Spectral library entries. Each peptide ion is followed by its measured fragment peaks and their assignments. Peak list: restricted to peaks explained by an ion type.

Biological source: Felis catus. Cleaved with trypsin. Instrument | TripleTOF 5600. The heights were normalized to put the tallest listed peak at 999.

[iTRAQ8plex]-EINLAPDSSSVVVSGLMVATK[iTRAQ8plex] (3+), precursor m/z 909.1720
[185.0910,22] (int(PD-28)); [199.1425,16] (int(VV)); [203.1213,16] (int(MV-28)); [213.0867,68] (int(PD)); [231.1154,18] (int(MV)); [245.1324,19] (int(LM)); [258.1453,37] (int(SGL)); [282.1058,21] (int(PDS-18))
[300.1196,129] (int(PDS)); [305.2097,53] (whole tag); [357.2132,19] (int(VSGL)); [434.2505,121] (b1); [451.3174,131] (y1); [547.3251,44] (y8-17^2+); [547.3488,38] (b2); [552.3657,172] (y2)
[623.3997,183] (y3); [661.3791,142] (b3); [722.4769,68] (y4); [746.4697,47] (a4); [774.4620,251] (b4); [817.5056,30] (a5); [845.5021,999] (b5); [853.5268,62] (y5)
[966.6003,16] (y6); [1023.6065,50] (y7); [1057.5752,51] (b7); [1110.6577,49] (y8); [1144.6139,47] (b8); [1300.6598,112] (b10-18); [1318.6755,42] (b10); [1399.7327,71] (b11-18)
[1417.7590,28] (b11); [1516.8022,24] (b12)
ID confidence: confident